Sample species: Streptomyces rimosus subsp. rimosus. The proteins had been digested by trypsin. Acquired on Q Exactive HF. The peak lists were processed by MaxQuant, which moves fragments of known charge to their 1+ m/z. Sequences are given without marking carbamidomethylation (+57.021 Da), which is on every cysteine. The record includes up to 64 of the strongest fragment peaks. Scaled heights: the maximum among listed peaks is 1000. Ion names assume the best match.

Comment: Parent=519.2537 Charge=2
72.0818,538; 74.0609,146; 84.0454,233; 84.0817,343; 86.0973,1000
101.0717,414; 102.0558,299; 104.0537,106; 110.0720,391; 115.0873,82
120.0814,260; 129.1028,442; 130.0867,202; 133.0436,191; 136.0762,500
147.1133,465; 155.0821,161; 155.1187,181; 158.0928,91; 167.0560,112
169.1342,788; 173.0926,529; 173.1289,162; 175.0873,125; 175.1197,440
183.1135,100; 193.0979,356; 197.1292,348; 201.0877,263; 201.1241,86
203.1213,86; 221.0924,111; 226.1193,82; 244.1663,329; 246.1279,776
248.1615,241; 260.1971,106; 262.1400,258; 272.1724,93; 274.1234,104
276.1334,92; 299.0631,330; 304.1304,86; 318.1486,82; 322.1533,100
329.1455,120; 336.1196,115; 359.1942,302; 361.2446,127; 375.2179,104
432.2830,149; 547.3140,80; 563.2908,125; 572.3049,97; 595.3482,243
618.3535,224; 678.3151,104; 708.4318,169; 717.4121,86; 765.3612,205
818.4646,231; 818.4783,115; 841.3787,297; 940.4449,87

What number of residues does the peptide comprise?
Peptide length = 9 residues.

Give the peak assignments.
- 147.1133: y1
- 262.1400: y2
- 563.2908: y5
- 678.3151: y6
- 841.3787: y7
- 940.4449: y8
- 197.1292: b2
- 129.1028: y1-H2O
- 130.0867: y1-NH3
- 169.1342: a2
- 336.1196: internal YDG
- 72.0818: V immonium
- 84.0817: K-NH3 immonium
- 86.0973: L/I immonium
- 104.0537: M immonium
- 136.0762: Y immonium

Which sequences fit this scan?
PVYDGMIDK, probability 99%

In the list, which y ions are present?
y1, y2, y5, y6, y7 and y8.